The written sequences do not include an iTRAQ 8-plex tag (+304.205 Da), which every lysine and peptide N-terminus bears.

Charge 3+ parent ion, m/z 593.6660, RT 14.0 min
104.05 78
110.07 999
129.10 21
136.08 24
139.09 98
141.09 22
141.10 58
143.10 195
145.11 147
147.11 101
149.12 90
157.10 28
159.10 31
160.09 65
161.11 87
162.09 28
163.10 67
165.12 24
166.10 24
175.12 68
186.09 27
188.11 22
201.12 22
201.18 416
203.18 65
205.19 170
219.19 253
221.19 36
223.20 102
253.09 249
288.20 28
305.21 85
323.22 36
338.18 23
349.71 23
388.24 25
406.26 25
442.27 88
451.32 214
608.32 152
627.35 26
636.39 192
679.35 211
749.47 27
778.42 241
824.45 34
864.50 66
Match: TSDAVHDIGQK
Match confidence: secure, 99%
Alternatives: none in contention
Theoretical neutral mass: 1777.9784 Da | Precursor error: -1.2 ppm | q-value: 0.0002 | Observed mass: 1777.976 Da
Ion assignments:
y1	451.32
y3	636.39
y4	749.47
y5	864.50
b1	406.26
b3	608.32
b4	679.35
b5	778.42
int(GQ)	186.09
int(HD)	253.09
imm H	110.07
intact tag	305.21

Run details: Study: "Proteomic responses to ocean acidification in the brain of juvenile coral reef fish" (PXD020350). Species sampled: Acanthochromis polyacanthus. The sample: material: whole brain; time: juvenile, 5 weeks old; extract: protein, tryptic peptides, SCX fractionated; mixed channels: control and elevated CO2 (short-term, long-term, inter-generational) for sensitive and tolerant parental phenotypes. The enzyme used for digestion was trypsin. Measurements were performed with Q Exactive HF as the instrument.